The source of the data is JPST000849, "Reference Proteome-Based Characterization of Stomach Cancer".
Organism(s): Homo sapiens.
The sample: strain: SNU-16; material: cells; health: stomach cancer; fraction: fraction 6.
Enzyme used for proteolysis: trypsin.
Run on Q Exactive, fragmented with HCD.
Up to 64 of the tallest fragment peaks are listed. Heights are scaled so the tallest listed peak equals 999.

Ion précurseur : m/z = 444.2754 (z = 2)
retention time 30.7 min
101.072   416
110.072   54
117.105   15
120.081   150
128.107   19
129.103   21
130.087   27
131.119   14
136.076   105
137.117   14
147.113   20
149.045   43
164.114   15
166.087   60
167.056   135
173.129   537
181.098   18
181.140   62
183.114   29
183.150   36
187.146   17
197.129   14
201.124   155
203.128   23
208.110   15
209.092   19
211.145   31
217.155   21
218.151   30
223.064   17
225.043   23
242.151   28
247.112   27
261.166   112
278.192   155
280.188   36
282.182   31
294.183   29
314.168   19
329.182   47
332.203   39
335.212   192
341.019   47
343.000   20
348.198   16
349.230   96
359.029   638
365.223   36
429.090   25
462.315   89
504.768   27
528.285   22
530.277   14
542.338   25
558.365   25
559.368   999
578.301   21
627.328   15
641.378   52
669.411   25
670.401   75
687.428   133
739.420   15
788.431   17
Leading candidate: SLQPLAPR(+6)
Confidence in the match: high
Molecular formula: C33[13C]6H68N12O11; Bond coverage: 6 of 7; Protein's organism: Homo sapiens; Measured neutral mass: 886.536 Da; Residues the ladder does not order: S1-L2
Ions assigned:
181.14: y1 +R(+6)
278.19: y2 +P
349.23: y3 +A
462.32: y4 +L
559.37: y5 +P
280.19: y5^2
687.43: y6 +Q
201.12: b2 +SL
329.18: b3 +Q
164.11: y1-17
261.17: y2-17
332.20: y3-17
542.34: y5-17
670.40: y6-17
183.11: b2-18
173.13: a2
183.15: internal PL-28
211.15: internal PL
242.15: internal LQ
282.18: internal PLA
101.07: imm. Q